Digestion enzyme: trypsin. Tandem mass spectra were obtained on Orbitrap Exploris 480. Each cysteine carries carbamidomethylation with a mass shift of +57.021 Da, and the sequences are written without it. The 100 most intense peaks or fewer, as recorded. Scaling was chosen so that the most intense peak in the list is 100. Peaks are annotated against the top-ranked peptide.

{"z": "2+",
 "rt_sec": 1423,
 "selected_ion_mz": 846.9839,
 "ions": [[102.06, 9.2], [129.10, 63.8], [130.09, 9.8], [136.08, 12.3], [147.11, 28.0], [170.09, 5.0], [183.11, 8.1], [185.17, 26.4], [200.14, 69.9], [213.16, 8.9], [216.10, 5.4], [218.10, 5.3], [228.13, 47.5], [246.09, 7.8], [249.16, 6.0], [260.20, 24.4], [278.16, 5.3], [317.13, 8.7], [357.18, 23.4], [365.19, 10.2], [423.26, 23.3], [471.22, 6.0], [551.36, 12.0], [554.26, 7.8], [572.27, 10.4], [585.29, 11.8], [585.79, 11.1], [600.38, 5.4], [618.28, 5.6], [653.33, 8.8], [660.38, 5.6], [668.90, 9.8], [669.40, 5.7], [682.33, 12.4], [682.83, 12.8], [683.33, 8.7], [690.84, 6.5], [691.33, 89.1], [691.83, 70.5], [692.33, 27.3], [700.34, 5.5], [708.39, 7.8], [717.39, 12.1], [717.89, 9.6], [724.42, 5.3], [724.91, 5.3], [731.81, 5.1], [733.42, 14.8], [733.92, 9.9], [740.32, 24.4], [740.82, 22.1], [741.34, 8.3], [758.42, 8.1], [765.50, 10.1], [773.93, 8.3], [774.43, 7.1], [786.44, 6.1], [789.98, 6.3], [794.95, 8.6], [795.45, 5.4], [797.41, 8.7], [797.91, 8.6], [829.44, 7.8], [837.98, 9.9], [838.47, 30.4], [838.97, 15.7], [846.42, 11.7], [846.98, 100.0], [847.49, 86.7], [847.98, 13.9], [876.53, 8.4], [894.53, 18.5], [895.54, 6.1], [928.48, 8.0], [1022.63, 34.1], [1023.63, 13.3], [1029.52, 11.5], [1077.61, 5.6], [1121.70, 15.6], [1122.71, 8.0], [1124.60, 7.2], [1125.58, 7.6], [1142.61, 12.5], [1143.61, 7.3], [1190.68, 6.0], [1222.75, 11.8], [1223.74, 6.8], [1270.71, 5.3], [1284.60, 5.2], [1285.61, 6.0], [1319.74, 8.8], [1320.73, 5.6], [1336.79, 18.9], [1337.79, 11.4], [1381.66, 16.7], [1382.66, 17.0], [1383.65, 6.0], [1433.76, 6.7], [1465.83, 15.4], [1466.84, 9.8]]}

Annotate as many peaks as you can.
147.11 → y1 +K
260.20 → y2 +L
423.26 → y3 +Y
551.36 → y4 +K
894.53 → y7 +ETI
1022.63 → y8 +K
1121.70 → y9 +V
1222.75 → y10 +T
1336.79 → y11 +N
668.90 → y11(2+)
1465.83 → y12 +E
733.42 → y12(2+)
228.13 → b2 +NL
357.18 → b3 +E
471.22 → b4 +N
572.27 → b5 +T
928.48 → b8 +VKE
1029.52 → b9 +T
1142.61 → b10 +I
1270.71 → b11 +K
1433.76 → b12 +Y
717.39 → b12(2+)
773.93 → b13(2+) +L
129.10 → y1-H2O
130.09 → y1-NH3
876.53 → y7-H2O
660.38 → y11-NH3(2+)
724.42 → y12-H2O(2+)
724.91 → y12-NH3(2+)
554.26 → b5-H2O
653.33 → b6-H2O
1124.60 → b10-H2O
1125.58 → b10-NH3
708.39 → b12-H2O(2+)
200.14 → a2
837.98 → parent-H2O(2+)
838.47 → parent-NH3(2+)
846.98 → parent(2+)
216.10 → int. NT
102.06 → imm(E)
136.08 → imm(Y)
669.40 → y11(2+) 13C
717.89 → b12(2+) 13C
733.92 → y12(2+) 13C
774.43 → b13(2+) 13C
838.97 → parent-NH3(2+) 13C
847.49 → parent(2+) 13C
847.98 → parent(2+) 13C2
895.54 → y7 13C
1023.63 → y8 13C
1122.71 → y9 13C
1143.61 → b10 13C
1223.74 → y10 13C
1337.79 → y11 13C
1466.84 → y12 13C

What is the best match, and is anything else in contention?
NLENTVKETIKYLK
Certainty: 0.99
Alternative assignments: none close

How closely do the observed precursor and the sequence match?
The theoretical m/z is 846.9802, which gives an error of +4.4 ppm.

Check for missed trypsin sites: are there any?
2, C-terminal to K7 and K11.

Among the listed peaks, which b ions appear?
b2, b3, b4, b5, b8, b9, b10, b11, b12 and b13.

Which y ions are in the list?
y1, y2, y3, y4, y7, y8, y9, y10, y11 and y12.